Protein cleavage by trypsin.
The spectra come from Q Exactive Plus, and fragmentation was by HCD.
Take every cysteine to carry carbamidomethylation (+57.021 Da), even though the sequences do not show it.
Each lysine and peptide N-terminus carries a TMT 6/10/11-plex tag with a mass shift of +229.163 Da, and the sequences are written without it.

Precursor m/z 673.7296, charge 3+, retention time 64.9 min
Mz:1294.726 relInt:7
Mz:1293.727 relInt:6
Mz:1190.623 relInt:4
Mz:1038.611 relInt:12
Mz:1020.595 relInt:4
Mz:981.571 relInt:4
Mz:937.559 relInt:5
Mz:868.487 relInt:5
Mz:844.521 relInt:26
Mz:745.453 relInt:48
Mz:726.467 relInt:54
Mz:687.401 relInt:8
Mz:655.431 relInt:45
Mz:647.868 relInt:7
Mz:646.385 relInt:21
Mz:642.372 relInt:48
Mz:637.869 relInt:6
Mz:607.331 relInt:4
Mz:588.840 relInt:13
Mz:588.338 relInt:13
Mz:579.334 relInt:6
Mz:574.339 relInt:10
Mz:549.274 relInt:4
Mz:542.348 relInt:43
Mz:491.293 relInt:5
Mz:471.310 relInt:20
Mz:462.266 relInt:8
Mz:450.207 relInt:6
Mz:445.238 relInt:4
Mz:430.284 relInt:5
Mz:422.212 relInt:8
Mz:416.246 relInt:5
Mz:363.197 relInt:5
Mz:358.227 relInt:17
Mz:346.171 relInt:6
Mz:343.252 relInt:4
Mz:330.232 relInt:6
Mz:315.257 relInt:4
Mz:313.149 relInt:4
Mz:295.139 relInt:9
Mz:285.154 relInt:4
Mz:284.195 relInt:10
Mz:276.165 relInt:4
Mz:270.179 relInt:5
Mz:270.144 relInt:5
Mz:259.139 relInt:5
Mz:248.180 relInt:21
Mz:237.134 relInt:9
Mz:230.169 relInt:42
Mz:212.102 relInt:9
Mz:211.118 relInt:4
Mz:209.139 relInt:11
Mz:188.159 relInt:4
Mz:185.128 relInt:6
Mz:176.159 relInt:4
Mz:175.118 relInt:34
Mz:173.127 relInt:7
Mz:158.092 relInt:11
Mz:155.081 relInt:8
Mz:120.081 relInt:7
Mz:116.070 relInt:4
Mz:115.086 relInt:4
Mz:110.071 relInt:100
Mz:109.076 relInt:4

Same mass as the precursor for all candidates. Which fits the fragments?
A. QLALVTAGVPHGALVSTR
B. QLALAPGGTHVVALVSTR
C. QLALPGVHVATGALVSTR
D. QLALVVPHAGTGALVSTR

Best fit: B
Matches (b and y ions) = 10 for A, 20 for B, 10 for C and 10 for D.

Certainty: 99%
Ion assignments: 110.071: imm H; 155.081: PG internal; 158.092: y1-NH3; 175.118: y1; 185.128: LA internal; 209.139: HV-CO internal; 212.102: PGG internal; 230.169: intact tag; 237.134: HV internal; 259.139: y2-NH3; 270.179: VVA internal; 276.165: y2; 284.195: VAL internal; 313.149: PGGT internal; 330.232: a1; 346.171: y3-NH3; 358.227: b1; 363.197: y3; 445.238: y4-NH3; 450.207: PGGTH internal; 462.266: y4; 471.310: b2; 491.293: y9++; 542.348: b3; 549.274: PGGTHV internal; 579.334: b10-H2O++; 588.338: b10++; 588.840: b10++ 13C; 637.869: b11++; 646.385: y6; 655.431: b4; 687.401: b12++; 726.467: b5; 745.453: y7; 844.521: y8; 937.559: b8; 981.571: y9; 1020.595: b9-H2O; 1038.611: b9; 1293.727: y13; 1294.726: y13 13C